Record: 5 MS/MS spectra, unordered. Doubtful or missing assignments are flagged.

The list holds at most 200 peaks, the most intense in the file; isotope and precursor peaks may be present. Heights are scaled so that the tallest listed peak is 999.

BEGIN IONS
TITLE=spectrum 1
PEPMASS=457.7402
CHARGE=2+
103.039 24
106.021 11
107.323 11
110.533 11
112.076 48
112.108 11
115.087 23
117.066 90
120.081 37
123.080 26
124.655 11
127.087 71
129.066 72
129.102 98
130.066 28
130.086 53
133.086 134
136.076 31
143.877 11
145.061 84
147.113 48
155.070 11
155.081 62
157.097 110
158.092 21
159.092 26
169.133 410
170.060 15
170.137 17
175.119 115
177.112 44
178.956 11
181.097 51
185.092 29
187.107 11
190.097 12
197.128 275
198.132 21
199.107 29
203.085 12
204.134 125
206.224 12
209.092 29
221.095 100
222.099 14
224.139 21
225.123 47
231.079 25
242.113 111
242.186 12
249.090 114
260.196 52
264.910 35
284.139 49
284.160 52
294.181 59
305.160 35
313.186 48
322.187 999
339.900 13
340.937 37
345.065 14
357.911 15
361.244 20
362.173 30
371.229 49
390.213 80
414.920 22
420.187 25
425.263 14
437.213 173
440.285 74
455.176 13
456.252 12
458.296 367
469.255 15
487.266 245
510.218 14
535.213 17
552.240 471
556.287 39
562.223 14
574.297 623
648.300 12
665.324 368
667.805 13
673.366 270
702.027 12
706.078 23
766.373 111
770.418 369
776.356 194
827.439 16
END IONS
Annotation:
* 147.113 = y1 +K
* 204.134 = y2 +G
* 390.213 = y3 +W
* 487.266 = y4 +P
* 574.297 = y5 +S
* 673.366 = y6 +V
* 770.418 = y7 +P
* 827.439 = y8 +G
* 145.061 = b2 +SG
* 242.113 = b3 +P
* 129.102 = y1-H2O
* 130.086 = y1-NH3
* 187.107 = y2-NH3
* 469.255 = y4-H2O
* 556.287 = y5-H2O
* 117.066 = a2
* 284.160 = internal-PVS
* 159.092 = imm W
Best hit: SGPVSPWGK
Conf.: very strong, 99%
Molecular formula: C42H63N11O12; Theoretical neutral mass: 913.4658 Da; Precursor error: +0.1 ppm; Order not fixed by the main ion series: none

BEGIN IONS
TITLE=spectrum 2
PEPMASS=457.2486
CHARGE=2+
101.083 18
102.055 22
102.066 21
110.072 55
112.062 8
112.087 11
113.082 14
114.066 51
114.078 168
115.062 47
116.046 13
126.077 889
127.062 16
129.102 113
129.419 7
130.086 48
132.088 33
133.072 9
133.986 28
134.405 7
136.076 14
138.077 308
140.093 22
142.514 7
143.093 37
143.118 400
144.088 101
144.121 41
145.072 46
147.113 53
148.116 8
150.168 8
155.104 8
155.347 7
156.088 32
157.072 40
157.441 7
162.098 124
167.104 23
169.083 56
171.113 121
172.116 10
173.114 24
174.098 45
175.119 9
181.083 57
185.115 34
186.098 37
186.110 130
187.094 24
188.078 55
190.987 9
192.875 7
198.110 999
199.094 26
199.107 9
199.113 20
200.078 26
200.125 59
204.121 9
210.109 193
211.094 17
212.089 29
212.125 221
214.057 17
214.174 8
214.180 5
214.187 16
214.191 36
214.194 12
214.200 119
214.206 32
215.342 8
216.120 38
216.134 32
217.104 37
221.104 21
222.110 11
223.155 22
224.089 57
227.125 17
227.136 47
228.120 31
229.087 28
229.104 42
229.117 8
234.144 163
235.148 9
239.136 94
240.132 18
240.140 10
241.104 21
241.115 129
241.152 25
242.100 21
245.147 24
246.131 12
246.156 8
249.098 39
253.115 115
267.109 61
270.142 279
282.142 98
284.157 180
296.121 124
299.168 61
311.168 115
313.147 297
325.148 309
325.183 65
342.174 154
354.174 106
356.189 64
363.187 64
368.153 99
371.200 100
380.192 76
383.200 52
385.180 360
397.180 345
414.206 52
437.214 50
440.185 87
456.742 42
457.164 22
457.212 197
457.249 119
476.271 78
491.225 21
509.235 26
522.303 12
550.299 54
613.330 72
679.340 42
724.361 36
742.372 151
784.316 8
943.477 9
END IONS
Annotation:
* 147.113 = y1 +K
* 234.144 = y2 +S
* 363.187 = y3 +E
* 476.271 = y4 +I
* 613.330 = y5 +H
* 742.372 = y6 +E
* 171.113 = b2 +AV
* 437.214 = b4 +EH
* 550.299 = b5 +I
* 679.340 = b6 +E
* 129.102 = y1-H2O
* 130.086 = y1-NH3
* 216.134 = y2-H2O
* 724.361 = y6-H2O
* 282.142 = b3-H2O
* 143.118 = a2
* 522.303 = a5
* 456.742 = prec++
* 102.055 = imm E
* 110.072 = imm H
* 144.121 = a2 13C
* 148.116 = y1 13C
* 172.116 = b2 13C
* 235.148 = y2 13C
Best hit: AVEHIESK selected as M+1
Conf.: strong, 85%
Molecular formula: C39H65N11O14; Theoretical neutral mass: 911.4712 Da; Order not fixed by the main ion series: A1-V2

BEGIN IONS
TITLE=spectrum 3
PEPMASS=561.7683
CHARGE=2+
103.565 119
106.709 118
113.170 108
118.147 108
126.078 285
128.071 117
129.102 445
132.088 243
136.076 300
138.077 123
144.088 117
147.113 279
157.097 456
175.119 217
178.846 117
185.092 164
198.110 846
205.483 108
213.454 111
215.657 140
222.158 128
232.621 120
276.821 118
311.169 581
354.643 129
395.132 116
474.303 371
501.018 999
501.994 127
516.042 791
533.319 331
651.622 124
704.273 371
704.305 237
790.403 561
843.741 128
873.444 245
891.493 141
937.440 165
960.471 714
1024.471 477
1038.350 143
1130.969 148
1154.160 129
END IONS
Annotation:
* 175.119 = y1 +R
* 474.303 = y4 +SIV
* 790.403 = y7 +SND
* 937.440 = y8 +M[+15.9949]
* 1024.471 = y9 +S
* 185.092 = b2 +PS
* 873.444 = y8-CH4SO
* 960.471 = y9-CH4SO
* 157.097 = a2
Best hit: PSM[+15.9949]SNDSIVR selected as M+1
Conf.: very strong, 99%
Molecular formula: C44H76N14O18S; Theoretical neutral mass: 1120.5183 Da; Order not fixed by the main ion series: S4-D6, S7-V9

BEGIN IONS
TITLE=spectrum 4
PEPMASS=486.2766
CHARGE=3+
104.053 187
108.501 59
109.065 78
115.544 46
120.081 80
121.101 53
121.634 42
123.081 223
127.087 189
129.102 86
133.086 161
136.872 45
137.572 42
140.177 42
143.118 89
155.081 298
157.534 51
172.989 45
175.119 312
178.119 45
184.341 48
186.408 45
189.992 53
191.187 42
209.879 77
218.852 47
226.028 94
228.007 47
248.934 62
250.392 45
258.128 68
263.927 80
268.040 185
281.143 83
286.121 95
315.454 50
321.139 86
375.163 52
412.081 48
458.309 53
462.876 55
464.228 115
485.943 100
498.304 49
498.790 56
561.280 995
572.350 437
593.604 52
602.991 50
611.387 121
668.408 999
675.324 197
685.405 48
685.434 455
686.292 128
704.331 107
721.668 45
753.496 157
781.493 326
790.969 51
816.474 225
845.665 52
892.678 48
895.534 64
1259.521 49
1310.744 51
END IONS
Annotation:
* 175.119 = y1 +R
* 464.228 = y4 +SAM
* 561.280 = y5 +P
* 281.143 = y5++
* 675.324 = y6 +N
* 498.304 = b4
* 611.387 = b5 +L
* 668.408 = b6 +G
* 781.493 = b7 +I
* 895.534 = b8 +N
* 753.496 = a7
* 485.943 = prec+++
* 104.053 = imm M
Best hit: ERVILGINPSAMR selected as M+1
Conf.: very strong, 99%
Molecular formula: C62H110N20O18S; Theoretical neutral mass: 1454.8028 Da; Order not fixed by the main ion series: E1-I4, S10-M12

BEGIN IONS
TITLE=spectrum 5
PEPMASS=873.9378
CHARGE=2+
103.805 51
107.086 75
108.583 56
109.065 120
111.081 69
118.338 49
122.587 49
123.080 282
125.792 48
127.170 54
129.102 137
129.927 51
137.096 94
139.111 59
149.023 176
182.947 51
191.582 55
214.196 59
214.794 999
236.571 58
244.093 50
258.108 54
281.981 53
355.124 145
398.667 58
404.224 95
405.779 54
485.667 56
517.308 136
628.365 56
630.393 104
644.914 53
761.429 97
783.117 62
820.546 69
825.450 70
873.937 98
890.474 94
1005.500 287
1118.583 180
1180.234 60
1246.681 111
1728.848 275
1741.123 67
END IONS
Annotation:
* 1005.500 = y9
* 1118.583 = y10 +I
* 129.102 = y1-H2O
Best hit: KFGHASIPEGIFEEGK selected as M+1
Conf.: weak, 60%

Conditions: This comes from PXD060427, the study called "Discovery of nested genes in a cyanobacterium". The sample originates from Synechocystis sp. PCC 6803. Proteolysis was carried out with trypsin. Acquired on Q Exactive HF. Where isotope peaks gave a fragment's charge, it was converted to its singly charged m/z.